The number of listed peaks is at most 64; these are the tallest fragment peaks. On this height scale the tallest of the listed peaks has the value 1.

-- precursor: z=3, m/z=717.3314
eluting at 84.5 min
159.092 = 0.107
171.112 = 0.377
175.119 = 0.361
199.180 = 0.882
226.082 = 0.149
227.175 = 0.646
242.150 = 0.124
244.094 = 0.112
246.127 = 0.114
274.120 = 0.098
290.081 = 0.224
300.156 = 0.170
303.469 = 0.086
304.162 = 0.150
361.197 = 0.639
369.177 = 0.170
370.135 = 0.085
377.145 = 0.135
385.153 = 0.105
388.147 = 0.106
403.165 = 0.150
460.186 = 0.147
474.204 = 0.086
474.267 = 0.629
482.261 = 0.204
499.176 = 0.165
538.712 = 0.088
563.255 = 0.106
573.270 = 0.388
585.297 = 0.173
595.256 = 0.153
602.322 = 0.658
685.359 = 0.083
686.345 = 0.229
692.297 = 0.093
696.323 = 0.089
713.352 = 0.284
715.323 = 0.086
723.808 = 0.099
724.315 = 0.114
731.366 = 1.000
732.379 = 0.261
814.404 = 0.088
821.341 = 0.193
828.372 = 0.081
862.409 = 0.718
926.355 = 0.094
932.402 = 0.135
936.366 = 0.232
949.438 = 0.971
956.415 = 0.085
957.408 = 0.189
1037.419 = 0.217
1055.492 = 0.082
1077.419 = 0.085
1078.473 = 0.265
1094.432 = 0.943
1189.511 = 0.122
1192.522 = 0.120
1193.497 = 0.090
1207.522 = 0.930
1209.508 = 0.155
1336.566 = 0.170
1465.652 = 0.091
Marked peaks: y(1) (175.12), y(2) (304.16), y(4) (474.27), y(5) (602.32), y(6) (731.37), y(7) (862.41), y(8) (949.44), y(9) (1078.47), y(10) (1192.52), y(12) (1336.57), b(2) (171.11), b(3) (300.16), b(4) (460.19), b(5) (573.27), b(6) (686.35), b(7) (814.40), y(5)-NH3 (585.30), y(6)-H2O (713.35), y(8)-NH3 (932.40), y(13)-H2O 2+ (723.81), y(13)-NH3 2+ (724.32), b(10)-NH3 (1055.49), int NE-H2O (226.08), int IQ (242.15), int NE (244.09), int C(cam)I-CO (246.13), int C(cam)I (274.12), int EC(cam) (290.08), int EC(cam)I-H2O (385.15), int GSNE (388.15), int EC(cam)I (403.17)
Proposed sequence: AVEC(cam)IIQGSNESMEQGLER
Probability correct: 99%
Mods: carbamidomethylation on C4 | Monoisotopic mass: 2148.9780 Da | Precursor error: -2.6 ppm | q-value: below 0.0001 | Source protein: Enoyl-CoA hydratase (BATR1942_02825, A0ABN3ZBH4) | Protein positions: 211-229 | Taxon: Bacillus atrophaeus | Observed mass: 2148.972 Da | Residues whose order the peaks leave open: A1-V2, G8-S9, G16-L17
Likely interfering peptide: IIIGTDEESDWR, charge 2, m/z 717.35; its peaks: b(2) (227.18), y(2) (361.20), y(4) (563.26), y(5) (692.30), y(6) (821.34), y(7) (936.37), y(8) (1037.42), y(9) (1094.43), y(10) (1207.52)

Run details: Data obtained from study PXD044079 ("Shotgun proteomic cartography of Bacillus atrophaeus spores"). Source species: Bacillus atrophaeus ATCC 9372. Sample conditions: strain: ATCC 9372; material: spores; extract: SDS-PAGE single band, trypsin digest. Proteolysis: trypsin. Note that the instrument was Q Exactive HF.